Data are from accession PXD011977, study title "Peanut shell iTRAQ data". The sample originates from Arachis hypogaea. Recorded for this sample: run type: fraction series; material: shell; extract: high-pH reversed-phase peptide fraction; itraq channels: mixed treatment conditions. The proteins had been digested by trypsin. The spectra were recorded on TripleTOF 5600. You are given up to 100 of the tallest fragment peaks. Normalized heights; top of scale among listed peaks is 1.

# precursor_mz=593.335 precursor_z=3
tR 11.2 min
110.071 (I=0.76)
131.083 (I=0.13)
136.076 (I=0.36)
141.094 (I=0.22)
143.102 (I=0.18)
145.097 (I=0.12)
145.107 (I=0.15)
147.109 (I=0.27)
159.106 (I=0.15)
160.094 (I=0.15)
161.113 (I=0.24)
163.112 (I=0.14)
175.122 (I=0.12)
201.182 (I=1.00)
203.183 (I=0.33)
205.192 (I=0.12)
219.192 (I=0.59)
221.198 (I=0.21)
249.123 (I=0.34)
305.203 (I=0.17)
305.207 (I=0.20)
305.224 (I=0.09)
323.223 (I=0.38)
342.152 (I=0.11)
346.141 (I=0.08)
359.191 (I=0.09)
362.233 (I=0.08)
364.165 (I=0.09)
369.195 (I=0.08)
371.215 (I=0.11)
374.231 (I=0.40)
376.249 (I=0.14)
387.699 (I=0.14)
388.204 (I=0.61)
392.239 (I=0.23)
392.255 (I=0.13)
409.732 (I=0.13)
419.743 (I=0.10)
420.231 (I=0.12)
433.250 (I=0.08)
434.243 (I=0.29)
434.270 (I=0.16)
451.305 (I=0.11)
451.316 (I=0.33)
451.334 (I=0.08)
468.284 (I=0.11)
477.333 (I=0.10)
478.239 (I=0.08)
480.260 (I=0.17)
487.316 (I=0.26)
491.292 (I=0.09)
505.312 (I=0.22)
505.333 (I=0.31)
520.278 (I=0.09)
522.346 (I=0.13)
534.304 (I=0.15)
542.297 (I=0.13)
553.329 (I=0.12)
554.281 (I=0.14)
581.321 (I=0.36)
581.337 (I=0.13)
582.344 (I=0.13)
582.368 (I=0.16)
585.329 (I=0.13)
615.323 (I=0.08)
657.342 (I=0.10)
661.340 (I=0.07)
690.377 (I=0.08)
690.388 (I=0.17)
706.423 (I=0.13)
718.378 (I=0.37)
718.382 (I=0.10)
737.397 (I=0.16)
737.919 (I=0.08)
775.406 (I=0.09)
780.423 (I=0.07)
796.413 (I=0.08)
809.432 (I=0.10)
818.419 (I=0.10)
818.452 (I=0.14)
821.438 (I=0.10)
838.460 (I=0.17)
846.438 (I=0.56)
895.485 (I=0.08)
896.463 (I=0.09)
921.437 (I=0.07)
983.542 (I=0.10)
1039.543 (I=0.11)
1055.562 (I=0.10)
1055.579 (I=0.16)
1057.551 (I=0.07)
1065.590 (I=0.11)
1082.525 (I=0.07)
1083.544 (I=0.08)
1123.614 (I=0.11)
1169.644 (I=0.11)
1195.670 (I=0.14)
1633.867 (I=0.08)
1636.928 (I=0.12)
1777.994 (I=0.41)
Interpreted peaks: y1 +K[iTRAQ8plex] = 451.316 | y2 +M = 582.368 | y7 = 1055.579 | b1 +[iTRAQ8plex]-Y = 468.284 | b3^2 +RV = 362.233 | b4 +D = 838.460 | b4^2 = 419.743 | b5 +G = 895.485 | b7^2 +ST = 542.297 | b3-NH3 = 706.423 | b4-NH3 = 821.438 | b7-H2O = 1065.590 | immonium Y = 136.076
Possible peptides:
* [iTRAQ8plex]-YRVDGSTIMK[iTRAQ8plex] (0.90)
Calculated monoisotopic mass: 1777.0018 Da
Explained intensity: 11%
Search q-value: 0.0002
Organism: Arachis hypogaea
Measured neutral mass: 1776.983 Da